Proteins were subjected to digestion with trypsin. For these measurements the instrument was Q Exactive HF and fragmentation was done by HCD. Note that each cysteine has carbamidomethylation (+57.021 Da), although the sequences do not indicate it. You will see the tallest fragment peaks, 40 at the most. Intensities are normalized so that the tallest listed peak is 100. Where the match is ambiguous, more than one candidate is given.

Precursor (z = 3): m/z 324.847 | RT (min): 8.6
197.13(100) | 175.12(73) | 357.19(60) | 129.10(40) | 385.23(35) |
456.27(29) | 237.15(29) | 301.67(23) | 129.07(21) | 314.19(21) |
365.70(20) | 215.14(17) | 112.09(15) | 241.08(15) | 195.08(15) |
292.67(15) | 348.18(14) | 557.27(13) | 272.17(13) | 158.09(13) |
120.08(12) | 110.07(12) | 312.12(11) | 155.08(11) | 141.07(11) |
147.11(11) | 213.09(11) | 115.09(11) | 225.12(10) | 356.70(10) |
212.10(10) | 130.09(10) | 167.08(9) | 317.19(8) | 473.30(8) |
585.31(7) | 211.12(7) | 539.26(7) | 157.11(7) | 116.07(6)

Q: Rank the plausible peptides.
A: ELQEAARR
Est. probability: 0.99

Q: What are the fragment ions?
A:
175.12 → y(1)
473.30 → y(4)
237.15 → y(4)(2+)
301.67 → y(5)(2+)
365.70 → y(6)(2+)
157.11 → y(1)-H2O
158.09 → y(1)-NH3
314.19 → y(2)-NH3
385.23 → y(3)-NH3
456.27 → y(4)-NH3
585.31 → y(5)-NH3
292.67 → y(5)-H2O(2+)
356.70 → y(6)-H2O(2+)
357.19 → y(6)-NH3(2+)
225.12 → b(2)-H2O
215.14 → a(2)
112.09 → imm R-NH3

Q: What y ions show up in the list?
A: y1, y4, y5 and y6.

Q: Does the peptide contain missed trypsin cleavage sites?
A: No cut occurred after R7, so the count is 1.

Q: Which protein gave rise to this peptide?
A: Drebrin-like protein (Dbnl, Q62418), residues 213 to 220.